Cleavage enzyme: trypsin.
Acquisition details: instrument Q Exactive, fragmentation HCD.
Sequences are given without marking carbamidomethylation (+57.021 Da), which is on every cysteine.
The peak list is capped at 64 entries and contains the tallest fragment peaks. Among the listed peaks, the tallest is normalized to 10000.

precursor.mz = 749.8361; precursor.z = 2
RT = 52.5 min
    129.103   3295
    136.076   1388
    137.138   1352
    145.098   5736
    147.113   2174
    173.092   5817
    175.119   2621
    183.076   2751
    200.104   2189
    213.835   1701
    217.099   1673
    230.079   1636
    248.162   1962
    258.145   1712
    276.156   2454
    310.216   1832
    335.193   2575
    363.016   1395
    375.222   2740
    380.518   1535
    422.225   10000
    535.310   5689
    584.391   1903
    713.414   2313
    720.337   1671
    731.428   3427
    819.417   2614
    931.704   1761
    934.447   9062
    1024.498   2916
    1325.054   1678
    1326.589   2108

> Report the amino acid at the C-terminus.
Lysine [K].

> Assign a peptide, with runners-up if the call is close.
1. TADNYDQSTQVEK [99%]

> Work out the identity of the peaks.
129.103  y1-H2O
136.076  immonium Y
145.098  a2
147.113  y1
173.092  b2
258.145  y2-H2O
276.156  y2
375.222  y3
819.417  y7
934.447  y8
1326.589  y11

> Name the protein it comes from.
Btz domain-containing protein (TRIADDRAFT_57294, B3RZ17, Trichoplax adhaerens), residues 404 to 416.

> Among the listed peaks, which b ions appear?
b2.